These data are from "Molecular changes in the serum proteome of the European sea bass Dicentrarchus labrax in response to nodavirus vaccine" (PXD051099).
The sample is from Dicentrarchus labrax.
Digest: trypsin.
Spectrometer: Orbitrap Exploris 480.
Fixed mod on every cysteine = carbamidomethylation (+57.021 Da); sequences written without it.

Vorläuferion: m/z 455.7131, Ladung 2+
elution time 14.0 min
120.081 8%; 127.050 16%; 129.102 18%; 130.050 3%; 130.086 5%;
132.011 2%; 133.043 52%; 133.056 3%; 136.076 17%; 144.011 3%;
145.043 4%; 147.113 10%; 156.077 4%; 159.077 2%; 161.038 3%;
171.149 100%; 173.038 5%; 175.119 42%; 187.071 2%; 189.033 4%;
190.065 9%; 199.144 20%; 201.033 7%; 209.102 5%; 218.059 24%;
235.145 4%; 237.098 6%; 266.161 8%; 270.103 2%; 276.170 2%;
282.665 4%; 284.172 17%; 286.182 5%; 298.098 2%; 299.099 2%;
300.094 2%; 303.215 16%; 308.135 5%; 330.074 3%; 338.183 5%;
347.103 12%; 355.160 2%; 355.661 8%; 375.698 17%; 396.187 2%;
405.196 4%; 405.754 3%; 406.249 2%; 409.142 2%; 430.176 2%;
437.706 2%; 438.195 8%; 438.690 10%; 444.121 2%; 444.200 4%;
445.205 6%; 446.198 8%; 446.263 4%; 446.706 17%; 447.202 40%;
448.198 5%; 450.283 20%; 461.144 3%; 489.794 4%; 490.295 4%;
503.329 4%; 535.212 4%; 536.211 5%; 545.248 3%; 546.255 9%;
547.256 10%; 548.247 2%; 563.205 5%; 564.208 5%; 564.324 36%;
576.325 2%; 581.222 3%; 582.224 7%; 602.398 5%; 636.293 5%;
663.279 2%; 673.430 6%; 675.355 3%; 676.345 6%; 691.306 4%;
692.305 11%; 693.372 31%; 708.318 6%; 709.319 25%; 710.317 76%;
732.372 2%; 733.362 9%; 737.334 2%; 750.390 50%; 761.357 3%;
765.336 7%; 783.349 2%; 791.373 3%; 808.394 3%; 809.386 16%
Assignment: CGENFKR
Estimated confidence: 99%
Not ruled out: none
Calculated monoisotopic mass: 909.4127 Da
Precursor mass error: -1.1 ppm
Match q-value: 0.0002
Source protein: Proteoglycan 4b (prg4b, A0A8C4IS11)
Measured neutral mass: 909.412 Da
Residues whose order the peaks leave open: none
Fragment ions: 120.081 (F immonium), 133.043 (a1), 159.077 (internal GE-CO), 175.119 (y1), 187.071 (internal GE), 190.065 (a2), 218.059 (b2), 276.170 (internal FK), 282.665 (y4 2+), 303.215 (y2), 338.183 (y5-H2O 2+), 347.103 (b3), 375.698 (y6 2+), 444.121 (b4-NH3), 446.706 (precursor-H2O 2+), 447.202 (precursor-NH3 2+), 450.283 (y3), 461.144 (b4), 564.324 (y4), 675.355 (y5-H2O), 676.345 (y5-NH3), 693.372 (y5), 732.372 (y6-H2O), 733.362 (y6-NH3), 750.390 (y6)